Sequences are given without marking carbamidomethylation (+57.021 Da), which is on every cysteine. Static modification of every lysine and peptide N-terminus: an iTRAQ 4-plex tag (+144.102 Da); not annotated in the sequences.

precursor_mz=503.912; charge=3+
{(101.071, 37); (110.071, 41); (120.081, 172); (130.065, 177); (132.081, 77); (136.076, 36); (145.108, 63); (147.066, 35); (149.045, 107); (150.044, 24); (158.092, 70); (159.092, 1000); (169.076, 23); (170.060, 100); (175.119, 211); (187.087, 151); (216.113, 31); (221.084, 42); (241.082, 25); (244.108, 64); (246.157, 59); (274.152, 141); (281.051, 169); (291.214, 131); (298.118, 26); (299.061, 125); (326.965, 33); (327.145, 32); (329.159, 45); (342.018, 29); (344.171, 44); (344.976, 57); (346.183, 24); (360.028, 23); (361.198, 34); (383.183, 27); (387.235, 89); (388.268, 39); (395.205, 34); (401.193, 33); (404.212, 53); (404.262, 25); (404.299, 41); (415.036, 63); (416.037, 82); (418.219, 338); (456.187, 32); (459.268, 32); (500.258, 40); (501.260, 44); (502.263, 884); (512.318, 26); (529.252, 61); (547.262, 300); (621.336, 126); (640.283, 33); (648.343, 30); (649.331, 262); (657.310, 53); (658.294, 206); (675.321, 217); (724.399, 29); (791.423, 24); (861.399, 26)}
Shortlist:
1) ELDFWQEGWR - very strong, 99%
Modified residues: only the fixed ones
Formula: C68[13C]3H96N17[15N]O19
Calculated monoisotopic mass: 1508.7170 Da
Backbone bonds with an ion: 9 of 9
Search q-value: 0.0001
Order not fixed by the main ion series: none
Identified fragments: 101.071 imm. Q | 120.081 imm. F | 145.108 tag ion | 158.092 y1-NH3 | 159.092 imm. W | 175.119 y1 | 216.113 internal GW-CO | 244.108 internal GW | 246.157 a1 | 274.152 b1 | 329.159 y5-H2O++ | 344.171 y2-NH3 | 361.198 y2 | 387.235 b2 | 401.193 y3-NH3 | 418.219 y3 | 502.263 b3 | 529.252 y4-H2O | 547.262 y4 | 621.336 a4 | 649.331 b4 | 657.310 y5-H2O | 658.294 y5-NH3 | 675.321 y5 | 861.399 y6

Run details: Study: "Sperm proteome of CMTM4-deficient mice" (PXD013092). The sample was prepared from Mus musculus. The protease used was trypsin. MS/MS acquired on Q Exactive.